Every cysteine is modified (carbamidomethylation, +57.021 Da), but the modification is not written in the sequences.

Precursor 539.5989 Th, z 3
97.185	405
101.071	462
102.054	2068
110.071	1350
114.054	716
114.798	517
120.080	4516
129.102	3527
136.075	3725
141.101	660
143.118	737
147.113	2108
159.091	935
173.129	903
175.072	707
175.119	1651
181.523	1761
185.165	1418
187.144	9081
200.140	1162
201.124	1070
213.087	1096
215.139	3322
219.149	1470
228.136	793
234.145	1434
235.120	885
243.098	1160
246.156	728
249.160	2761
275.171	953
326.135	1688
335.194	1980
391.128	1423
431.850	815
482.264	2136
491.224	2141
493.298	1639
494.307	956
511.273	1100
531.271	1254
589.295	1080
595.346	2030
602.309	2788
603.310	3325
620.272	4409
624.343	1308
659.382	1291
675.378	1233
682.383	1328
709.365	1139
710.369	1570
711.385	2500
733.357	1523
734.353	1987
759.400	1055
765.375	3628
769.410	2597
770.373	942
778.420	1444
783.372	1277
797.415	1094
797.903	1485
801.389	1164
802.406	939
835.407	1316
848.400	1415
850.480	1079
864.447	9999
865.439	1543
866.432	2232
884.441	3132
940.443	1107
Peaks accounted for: {"immonium F": 120.080, "b(5)": 620.272, "y(1)-H2O": 129.102, "y(8)": 884.441, "y(7)": 769.410, "y(8)-H2O": 866.432, "b(4)": 491.224, "y(4)": 482.264, "y(1)": 147.113, "immonium E": 102.054, "y(5)": 595.346, "y(3)": 335.194, "b(6)": 733.357, "y(2)": 234.145, "internal TCE": 391.128, "y(6)": 682.383}
Best hit: KTTCEIDSSLFTSK
P(correct): 99%
Modified residues: only the fixed ones
Formula: C68H113N17O26S
Theoretical neutral mass: 1615.7763 Da
Share of listed intensity explained: 29%
Backbone bonds with an ion: 10 of 13
Protein: Micronemal protein 15 (MIC15, Q1PA41)
Position in protein: 774-787
Neutral mass: 1615.775 Da
Residues the ladder does not order: K1-C4

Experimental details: The sample was prepared from Toxoplasma gondii ME49. Recorded for this sample: strain: ME49; extract: in-gel tryptic digest. Proteins were digested with trypsin. Data acquired on Orbitrap Eclipse.